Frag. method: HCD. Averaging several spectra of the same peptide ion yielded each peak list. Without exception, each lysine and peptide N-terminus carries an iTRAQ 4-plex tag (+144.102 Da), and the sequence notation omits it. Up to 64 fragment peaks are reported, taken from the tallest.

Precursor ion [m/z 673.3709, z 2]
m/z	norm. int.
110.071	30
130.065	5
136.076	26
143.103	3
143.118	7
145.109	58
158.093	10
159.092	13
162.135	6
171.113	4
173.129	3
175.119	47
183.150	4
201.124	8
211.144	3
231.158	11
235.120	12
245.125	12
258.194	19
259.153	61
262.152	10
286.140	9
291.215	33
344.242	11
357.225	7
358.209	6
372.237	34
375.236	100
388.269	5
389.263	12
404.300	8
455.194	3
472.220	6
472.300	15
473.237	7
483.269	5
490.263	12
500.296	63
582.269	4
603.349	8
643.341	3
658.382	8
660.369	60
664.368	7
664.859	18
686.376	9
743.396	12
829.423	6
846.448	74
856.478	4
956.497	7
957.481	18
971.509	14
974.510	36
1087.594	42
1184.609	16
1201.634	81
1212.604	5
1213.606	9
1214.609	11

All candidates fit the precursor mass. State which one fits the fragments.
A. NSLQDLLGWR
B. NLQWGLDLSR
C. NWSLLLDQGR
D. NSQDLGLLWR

Candidate B. Ion types: b and y; matched: 3 for A, 16 for B, 3 for C and 3 for D.

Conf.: confident
Peak assignments:
m/z 143.118: int(GL-CO)
m/z 145.109: tag ion
m/z 158.093: y1-NH3
m/z 159.092: imm(W)
m/z 171.113: int(GL)
m/z 173.129: int(LS-CO)
m/z 175.119: y1
m/z 201.124: int(LS)
m/z 231.158: a1
m/z 245.125: y2-NH3
m/z 259.153: b1
m/z 262.152: y2
m/z 286.140: int(GLD)
m/z 344.242: a2
m/z 357.225: y3-H2O
m/z 358.209: y3-NH3
m/z 372.237: b2
m/z 375.236: y3
m/z 472.220: int(WGLD)
m/z 472.300: a3
m/z 473.237: y4-NH3
m/z 483.269: b3-NH3
m/z 490.263: y4
m/z 500.296: b3
m/z 603.349: y5
m/z 643.341: y6-NH3
m/z 658.382: a4
m/z 660.369: y6
m/z 664.368: precursor-H2O++
m/z 664.859: precursor-NH3++
m/z 686.376: b4
m/z 743.396: b5
m/z 829.423: y7-NH3
m/z 846.448: y7
m/z 856.478: b6
m/z 956.497: y8-H2O
m/z 957.481: y8-NH3
m/z 971.509: b7
m/z 974.510: y8
m/z 1087.594: y9